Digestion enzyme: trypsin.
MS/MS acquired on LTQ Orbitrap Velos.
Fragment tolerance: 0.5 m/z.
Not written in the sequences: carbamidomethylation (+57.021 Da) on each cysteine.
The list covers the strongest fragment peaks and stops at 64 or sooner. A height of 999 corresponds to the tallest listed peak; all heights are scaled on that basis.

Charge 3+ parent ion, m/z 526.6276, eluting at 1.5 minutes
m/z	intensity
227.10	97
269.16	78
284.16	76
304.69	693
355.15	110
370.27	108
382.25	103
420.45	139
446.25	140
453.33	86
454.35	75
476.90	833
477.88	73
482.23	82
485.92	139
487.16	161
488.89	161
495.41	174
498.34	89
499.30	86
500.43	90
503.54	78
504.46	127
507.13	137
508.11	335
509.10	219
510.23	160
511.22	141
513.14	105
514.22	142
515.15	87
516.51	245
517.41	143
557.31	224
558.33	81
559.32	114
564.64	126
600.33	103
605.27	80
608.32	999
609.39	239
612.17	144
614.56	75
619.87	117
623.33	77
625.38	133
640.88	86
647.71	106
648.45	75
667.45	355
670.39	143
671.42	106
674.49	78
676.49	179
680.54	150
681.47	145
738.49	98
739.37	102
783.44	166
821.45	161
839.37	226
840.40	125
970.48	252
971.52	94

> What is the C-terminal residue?
Alanine, i.e. A.

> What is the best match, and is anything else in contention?
LIGIDILTMPGVAGHA
Probability correct: 99%

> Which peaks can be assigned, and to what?
y7 608.32, b9-H2O++ or y10++ 476.90, y7++ 304.69, b14-H2O++ or y14-H2O++ 667.45, b9 970.48, y7 13C 609.39, b8 839.37, y14++ or b14++ 676.49, b9++ 485.92, b6 625.38, y4 355.15, y8++ 370.27, y13++ or b13++ 647.71, y8 739.37, b7 738.49, y2 or b2 227.10, b9 13C 971.52

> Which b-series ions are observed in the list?
b6, b7, b8 and b9.

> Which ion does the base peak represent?
The ion y7 gives the peak at m/z 608.32; it corresponds to the last 7 residues (PGVAGHA), charge 1+.

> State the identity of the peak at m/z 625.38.
What appears at m/z 625.38 is b6, namely the first 6 residues (LIGIDI), charge 1+.